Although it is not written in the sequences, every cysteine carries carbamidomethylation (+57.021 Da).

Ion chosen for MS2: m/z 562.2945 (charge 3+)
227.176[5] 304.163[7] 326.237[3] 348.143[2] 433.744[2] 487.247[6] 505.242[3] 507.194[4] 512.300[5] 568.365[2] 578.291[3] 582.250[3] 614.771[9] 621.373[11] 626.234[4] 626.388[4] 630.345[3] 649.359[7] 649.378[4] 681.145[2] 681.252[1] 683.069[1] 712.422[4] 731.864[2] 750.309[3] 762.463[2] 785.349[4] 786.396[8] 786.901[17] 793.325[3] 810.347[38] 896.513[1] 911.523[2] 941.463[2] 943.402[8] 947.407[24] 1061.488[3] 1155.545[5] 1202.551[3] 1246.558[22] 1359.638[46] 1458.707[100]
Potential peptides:
  ILVIEGLHPMYDER (prob. 0.95)
Mods: none; Calculated mass: 1683.8654 Da; Matched intensity: 70%; Cleavages seen: 9 of 13; Order not shown by the fragments: G6-L7, P9-M10, Y11-D12, E13-R14
Ion assignments:
304.163,y2
582.250,y4
810.347,y6
947.407,y7
1246.558,y10
1359.638,y11
1458.707,y12
786.396,y13^2
227.176,b2
568.365,b5
348.143,y5-18^2
793.325,y6-17
614.771,y10-18^2
507.194,internal-PMYD

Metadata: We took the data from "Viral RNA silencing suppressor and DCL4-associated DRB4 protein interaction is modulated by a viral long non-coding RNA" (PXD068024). Source organism: Nicotiana benthamiana. Recorded for this sample: material: leaf; treatment: TurboID-EYFP-p14 (bait); extract: streptavidin enrichment of biotinylated proteins; dose: 200 µM biotin; time: 40 h post-infiltration plus 6 h biotin; method: timsTOF Pro 2, DDA. Digestion enzyme: trypsin.